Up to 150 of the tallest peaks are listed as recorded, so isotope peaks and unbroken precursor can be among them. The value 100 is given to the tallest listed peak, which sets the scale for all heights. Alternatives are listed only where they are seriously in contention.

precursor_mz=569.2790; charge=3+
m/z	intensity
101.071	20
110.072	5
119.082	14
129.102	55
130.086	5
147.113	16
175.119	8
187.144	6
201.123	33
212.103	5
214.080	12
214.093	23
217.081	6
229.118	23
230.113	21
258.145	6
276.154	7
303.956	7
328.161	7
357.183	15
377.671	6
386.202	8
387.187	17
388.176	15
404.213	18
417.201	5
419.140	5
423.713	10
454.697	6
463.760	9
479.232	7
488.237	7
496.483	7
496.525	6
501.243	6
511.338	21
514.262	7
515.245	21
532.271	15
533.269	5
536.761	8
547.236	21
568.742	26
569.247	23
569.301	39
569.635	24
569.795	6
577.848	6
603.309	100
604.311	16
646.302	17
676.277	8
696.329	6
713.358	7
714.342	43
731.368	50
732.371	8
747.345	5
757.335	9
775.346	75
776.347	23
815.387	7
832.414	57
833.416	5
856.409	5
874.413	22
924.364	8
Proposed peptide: VEKTDSDVTQAQQEK, 0.99
Chemical formula: C69H116N20O30; Mass error: -0.9 ppm; Explained intensity: 69%; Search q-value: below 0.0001; Source protein: Protein angel homolog 2 (Angel2, Q8K1C0); Species: Mus musculus; Precursor neutral mass: 1704.815 Da; Residues the ladder does not order: V1-E2, K3-D7
Ions assigned: [(101.07, "Imm-Q"), (129.10, "y1-H2O"), (130.09, "y1-NH3"), (147.11, "y1"), (201.12, "a2"), (212.10, "internal TQ-H2O"), (217.08, "internal TD"), (229.12, "b2"), (230.11, "internal TQ"), (258.15, "y2-H2O"), (276.15, "y2"), (328.16, "internal QAQ"), (357.18, "y6-H2O++"), (386.20, "y3-H2O"), (387.19, "y3-NH3"), (388.18, "b7++"), (404.21, "y3"), (419.14, "internal TDSD"), (479.23, "b9-H2O++"), (488.24, "b9++"), (514.26, "y4-H2O"), (515.25, "y4-NH3"), (532.27, "y4"), (533.27, "y4 13C"), (603.31, "y5"), (604.31, "y5 13C"), (713.36, "y6-H2O"), (714.34, "y6-NH3"), (731.37, "y6"), (732.37, "y6 13C"), (757.34, "b7-H2O"), (775.35, "b7"), (776.35, "b7 13C"), (815.39, "y7-NH3"), (832.41, "y7"), (833.42, "y7 13C"), (856.41, "b8-H2O"), (874.41, "b8")]

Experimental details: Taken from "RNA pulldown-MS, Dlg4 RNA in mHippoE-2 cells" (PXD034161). Sample origin: Mus musculus. The sample: strain: mHippoE-2; material: hippocampal cell line lysate; extract: RNA pulldown, streptavidin-agarose, biotin elution. The protease used was trypsin. Mass spectrometer: Q Exactive HF.